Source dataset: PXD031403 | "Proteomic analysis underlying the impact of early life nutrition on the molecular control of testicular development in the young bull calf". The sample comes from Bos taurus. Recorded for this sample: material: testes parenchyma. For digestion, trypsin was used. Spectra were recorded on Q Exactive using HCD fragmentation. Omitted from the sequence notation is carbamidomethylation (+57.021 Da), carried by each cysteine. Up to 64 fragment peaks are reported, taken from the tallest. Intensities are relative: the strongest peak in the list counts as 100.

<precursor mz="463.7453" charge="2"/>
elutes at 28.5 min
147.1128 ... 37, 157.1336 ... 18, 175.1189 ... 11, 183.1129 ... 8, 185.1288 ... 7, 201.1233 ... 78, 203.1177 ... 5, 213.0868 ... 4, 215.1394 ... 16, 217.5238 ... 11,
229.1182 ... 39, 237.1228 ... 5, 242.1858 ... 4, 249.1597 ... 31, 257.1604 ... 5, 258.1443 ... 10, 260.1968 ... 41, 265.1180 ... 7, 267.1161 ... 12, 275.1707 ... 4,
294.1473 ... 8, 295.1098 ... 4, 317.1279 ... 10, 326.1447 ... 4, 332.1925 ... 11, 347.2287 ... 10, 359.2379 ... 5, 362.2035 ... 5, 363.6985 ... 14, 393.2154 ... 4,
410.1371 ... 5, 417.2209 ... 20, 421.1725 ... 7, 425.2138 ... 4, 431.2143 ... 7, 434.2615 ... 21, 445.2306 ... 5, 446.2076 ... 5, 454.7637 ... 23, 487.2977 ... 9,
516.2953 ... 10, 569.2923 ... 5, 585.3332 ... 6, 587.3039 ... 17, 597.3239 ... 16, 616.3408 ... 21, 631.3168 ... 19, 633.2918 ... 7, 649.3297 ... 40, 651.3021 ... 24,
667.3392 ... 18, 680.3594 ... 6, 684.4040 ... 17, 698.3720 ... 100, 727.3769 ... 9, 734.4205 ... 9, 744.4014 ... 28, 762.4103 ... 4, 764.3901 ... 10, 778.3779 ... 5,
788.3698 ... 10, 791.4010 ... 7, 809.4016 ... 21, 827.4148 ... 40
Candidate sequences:
  VETYSSLK (0.99)
Formula: C41H67N9O15
Calculated mass: 925.4757 Da
Precursor error: +0.4 ppm
Share of listed intensity explained: 43%
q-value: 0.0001
Protein: Zinc finger C3HC-type containing 1 (ZC3HC1, Q3SZH2)
Taxon: Bos taurus
Peak annotations: 698.3720 -> y6 | 201.1233 -> a2 | 260.1968 -> y2 | 827.4148 -> y7 | 229.1182 -> b2 | 147.1128 -> y1 | 434.2615 -> y4 | 809.4016 -> y7-18 | 597.3239 -> y5 | 347.2287 -> y3 | 265.1180 -> int. TY | 680.3594 -> y6-18 | 237.1228 -> int. TY-28 | 242.1858 -> y2-18